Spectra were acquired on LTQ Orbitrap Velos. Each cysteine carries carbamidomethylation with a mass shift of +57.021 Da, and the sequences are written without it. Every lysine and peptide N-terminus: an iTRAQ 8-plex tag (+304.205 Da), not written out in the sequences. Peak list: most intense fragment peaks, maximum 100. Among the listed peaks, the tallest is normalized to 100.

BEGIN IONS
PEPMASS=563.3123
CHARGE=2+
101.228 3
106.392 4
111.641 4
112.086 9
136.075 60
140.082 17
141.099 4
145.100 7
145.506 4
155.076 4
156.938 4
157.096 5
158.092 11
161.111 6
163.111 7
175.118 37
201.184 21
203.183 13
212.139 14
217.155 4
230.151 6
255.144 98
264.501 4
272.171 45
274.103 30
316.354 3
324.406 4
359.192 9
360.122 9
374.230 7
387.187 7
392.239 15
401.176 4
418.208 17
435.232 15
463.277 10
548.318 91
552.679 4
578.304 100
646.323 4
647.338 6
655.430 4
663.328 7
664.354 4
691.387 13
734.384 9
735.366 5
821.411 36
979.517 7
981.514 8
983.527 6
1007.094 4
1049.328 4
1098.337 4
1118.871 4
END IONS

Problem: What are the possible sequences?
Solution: SADIYPR
Posterior probability: 0.99
Could also be: none

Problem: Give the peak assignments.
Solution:
112.086  imm R-NH3
136.075  imm Y
158.092  y1-NH3
175.118  y1
255.144  y2-NH3
272.171  y2
392.239  b1
418.208  y3-NH3
435.232  y3
463.277  b2
548.318  y4
578.304  b3
646.323  y5-NH3
663.328  y5
691.387  b4
734.384  y6